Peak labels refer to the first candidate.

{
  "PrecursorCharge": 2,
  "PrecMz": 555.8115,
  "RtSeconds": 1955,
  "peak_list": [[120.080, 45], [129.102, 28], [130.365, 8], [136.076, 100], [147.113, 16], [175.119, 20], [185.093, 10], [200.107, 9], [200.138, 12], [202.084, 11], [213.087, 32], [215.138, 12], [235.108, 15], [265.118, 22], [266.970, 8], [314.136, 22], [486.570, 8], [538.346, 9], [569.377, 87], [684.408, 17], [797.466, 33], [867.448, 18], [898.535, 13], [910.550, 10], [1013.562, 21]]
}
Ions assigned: y1 at 175.119 | a2 at 185.093 | b2 at 213.087 | b3 at 314.136 | y5 at 569.377 | y6 at 684.408 | y8 at 898.535 | y9 at 1013.562
Proposed peptide: PDTLDPALLR
Posterior probability: 0.50
Other candidates: PDTLDPALIR [0.50]
I/L variants: identical fragment masses.
Measured neutral mass: 1109.608 Da

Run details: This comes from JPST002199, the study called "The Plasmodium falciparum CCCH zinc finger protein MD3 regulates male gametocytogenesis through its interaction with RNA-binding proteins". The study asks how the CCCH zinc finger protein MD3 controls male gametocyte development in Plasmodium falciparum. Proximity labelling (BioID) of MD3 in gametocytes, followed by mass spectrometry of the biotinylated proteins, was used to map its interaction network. Sample conditions: organism: Plasmodium falciparum. Proteins were subjected to digestion with trypsin. The data were collected using HCD fragmentation.